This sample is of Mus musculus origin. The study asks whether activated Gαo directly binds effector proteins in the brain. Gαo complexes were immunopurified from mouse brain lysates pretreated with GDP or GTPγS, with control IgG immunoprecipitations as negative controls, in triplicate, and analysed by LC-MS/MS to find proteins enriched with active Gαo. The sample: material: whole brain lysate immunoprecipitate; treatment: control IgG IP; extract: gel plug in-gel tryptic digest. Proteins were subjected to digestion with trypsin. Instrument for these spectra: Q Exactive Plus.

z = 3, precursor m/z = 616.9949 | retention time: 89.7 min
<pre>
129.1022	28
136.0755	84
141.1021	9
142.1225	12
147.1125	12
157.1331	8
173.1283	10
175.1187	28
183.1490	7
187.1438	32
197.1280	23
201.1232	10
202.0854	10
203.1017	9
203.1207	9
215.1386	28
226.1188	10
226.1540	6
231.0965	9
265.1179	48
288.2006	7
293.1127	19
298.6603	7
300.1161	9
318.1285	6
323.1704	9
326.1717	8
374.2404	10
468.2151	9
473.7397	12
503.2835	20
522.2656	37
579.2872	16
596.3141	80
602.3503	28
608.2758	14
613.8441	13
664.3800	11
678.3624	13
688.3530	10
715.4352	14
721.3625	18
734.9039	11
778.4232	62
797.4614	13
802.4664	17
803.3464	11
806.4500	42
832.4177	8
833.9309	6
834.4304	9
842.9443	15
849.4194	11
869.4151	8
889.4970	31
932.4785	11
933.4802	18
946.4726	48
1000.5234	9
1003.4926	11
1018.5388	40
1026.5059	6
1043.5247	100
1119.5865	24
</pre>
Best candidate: KPAQGNPLPPQIFNGDR
Estimated probability: 0.99
Monoisotopic mass: 1847.9642 Da
Matched intensity: 34%
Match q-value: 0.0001
Source protein: SH3 domain-binding glutamic acid-rich-like protein 2 (Sh3bgrl2, Q8BG73)
Protein's organism: Mus musculus
Neutral mass: 1847.963 Da
Annotated peaks:
1043.5247,y9
596.3141,b6
946.4726,y8
806.4500,b8
522.2656,y9++
175.1187,y1
721.3625,y6
579.2872,b6-NH3
608.2758,y5
473.7397,y8++
849.4194,y7
323.1704,internal PPQ
298.6603,b6++
226.1540,b2
1026.5059,y9-NH3